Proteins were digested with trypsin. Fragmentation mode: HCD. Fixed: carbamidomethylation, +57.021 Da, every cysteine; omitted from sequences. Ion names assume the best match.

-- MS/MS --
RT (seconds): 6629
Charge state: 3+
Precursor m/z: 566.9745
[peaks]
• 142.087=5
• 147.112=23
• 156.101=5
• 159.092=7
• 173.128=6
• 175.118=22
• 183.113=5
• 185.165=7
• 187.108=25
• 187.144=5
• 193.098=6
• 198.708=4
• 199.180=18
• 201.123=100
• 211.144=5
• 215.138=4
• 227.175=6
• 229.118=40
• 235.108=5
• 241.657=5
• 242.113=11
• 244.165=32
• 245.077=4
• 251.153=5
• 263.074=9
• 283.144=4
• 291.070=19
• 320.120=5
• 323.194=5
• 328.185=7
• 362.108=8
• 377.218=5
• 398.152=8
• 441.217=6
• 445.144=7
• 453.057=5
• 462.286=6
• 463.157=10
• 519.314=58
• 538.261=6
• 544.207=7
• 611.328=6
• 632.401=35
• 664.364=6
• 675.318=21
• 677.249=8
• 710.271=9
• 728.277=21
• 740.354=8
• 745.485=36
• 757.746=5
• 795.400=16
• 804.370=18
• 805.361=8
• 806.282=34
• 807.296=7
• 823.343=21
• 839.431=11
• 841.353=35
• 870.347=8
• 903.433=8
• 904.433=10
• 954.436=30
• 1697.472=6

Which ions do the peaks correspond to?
{"y1": 147.11, "y4": 462.29, "y5": 519.31, "y6": 632.40, "y7": 745.49, "b3": 398.15, "b7": 728.28, "b8": 841.35, "b9": 954.44, "y5-H2O++": 251.15, "b8-H2O": 823.34}

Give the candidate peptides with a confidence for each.
EMHGGDTIIILGTTLK
Confidence: very high, 99%

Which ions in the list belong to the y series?
y1, y4, y5, y6 and y7.

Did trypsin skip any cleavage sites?
No missed sites.

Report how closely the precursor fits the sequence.
With a calculated m/z of 566.9747, the error comes to -0.3 ppm.

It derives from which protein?
histidine kinase (ragB, Q6MHZ1, Bdellovibrio bacteriovorus), residues 133 to 148.